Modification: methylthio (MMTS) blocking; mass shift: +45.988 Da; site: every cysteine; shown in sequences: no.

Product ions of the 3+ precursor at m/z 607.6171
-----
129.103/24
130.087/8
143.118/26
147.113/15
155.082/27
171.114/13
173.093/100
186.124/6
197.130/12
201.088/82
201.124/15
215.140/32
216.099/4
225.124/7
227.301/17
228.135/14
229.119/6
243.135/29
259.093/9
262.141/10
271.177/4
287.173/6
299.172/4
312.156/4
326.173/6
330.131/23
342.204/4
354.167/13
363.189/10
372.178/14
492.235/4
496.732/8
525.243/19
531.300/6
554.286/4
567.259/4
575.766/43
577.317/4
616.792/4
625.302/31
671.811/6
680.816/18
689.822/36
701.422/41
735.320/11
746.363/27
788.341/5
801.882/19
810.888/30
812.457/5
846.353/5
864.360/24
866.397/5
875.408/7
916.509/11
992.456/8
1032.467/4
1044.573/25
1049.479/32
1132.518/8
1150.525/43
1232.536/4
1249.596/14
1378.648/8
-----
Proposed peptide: AEEIEVTGKEENETDK
P(correct): 99%
Elemental formula: C74H121N19O34
Mass error: -1.6 ppm
Matched intensity: 77%
Bond coverage: 14 of 15
Neutral mass: 1819.829 Da
Labelled peaks: y1 147.113, y2 262.141, y3 363.189, y4 492.235, y6 735.320, y7 864.360, y8 992.456, y8++ 496.732, y9 1049.479, y9++ 525.243, y10 1150.525, y10++ 575.766, y11 1249.596, y11++ 625.302, y12 1378.648, y12++ 689.822, y13++ 746.363, y14++ 810.888, y15++ 875.408, b2 201.088, b3 330.131, y1-H2O 129.103, y1-NH3 130.087, y7-H2O 846.353, y10-H2O 1132.518, y10-NH3++ 567.259, y11-NH3++ 616.792, y12-H2O++ 680.816, y14-H2O++ 801.882, y15-H2O++ 866.397, a2 173.093, internal GK 186.124, internal VT 201.124, internal EI-CO 215.140, internal EI-H2O 225.124, internal EV 229.119, internal EI 243.135, internal EE 259.093, internal TGK 287.173, internal IEV 342.204, internal EEI-H2O 354.167, internal EEI 372.178

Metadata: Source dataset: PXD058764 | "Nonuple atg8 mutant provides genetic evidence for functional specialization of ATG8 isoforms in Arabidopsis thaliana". The specimen is from Arabidopsis thaliana. Experimental condition: strain: Col-0; material: seedlings, 7-day-old; extract: streptavidin pull-down of biotinylated proteins, on-bead trypsin digest. Digestion: trypsin. Peptides were fragmented with HCD and the spectra were recorded on Orbitrap Exploris 480.